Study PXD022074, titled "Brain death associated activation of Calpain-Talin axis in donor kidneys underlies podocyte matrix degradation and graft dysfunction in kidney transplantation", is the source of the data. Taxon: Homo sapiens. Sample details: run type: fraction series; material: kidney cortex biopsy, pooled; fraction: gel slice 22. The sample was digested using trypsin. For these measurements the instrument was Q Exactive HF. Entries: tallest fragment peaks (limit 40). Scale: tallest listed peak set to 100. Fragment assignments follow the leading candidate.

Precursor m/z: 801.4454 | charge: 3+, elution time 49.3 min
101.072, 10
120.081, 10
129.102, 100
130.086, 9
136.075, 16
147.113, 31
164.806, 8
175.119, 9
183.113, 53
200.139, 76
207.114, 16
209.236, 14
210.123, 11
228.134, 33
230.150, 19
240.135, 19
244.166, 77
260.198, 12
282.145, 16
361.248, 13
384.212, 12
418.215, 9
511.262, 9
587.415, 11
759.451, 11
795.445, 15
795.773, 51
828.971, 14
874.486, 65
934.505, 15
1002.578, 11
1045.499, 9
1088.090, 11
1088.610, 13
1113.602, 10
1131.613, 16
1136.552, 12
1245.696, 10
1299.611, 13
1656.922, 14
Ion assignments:
ion	m/z
a1+	101.072
y1-H2O+	129.102
y1-NH3+	130.086
y1+	147.113
a2+	200.139
b2-H2O+	210.123
b2+	228.134
int(TK)	230.150
y2+	260.198
b3-NH3+	282.145
y3+	361.248
y5+	587.415
y7+	759.451
precursor-H2O+++	795.445
precursor-NH3+++	795.773
y15++	828.971
y8+	874.486
y9+	1002.578
y20++	1088.090
y10-H2O+	1113.602
y10+	1131.613
y15+	1656.922
Interpretation: QVASMTKPTTIIEKN[Deamidated]GDILTLK (strong, 90%)
Chemical formula: C105H184N26O35S; Theoretical neutral mass: 2401.3138 Da; Intensity explained: 63%; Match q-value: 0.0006; From protein: Fatty acid-binding protein, heart (FABP3, P05413); Position in protein: 32-53; Species: Homo sapiens; Observed mass: 2401.314 Da; Order taken from the database: Q1-V2, A3-K7, P8-I12, G16-D17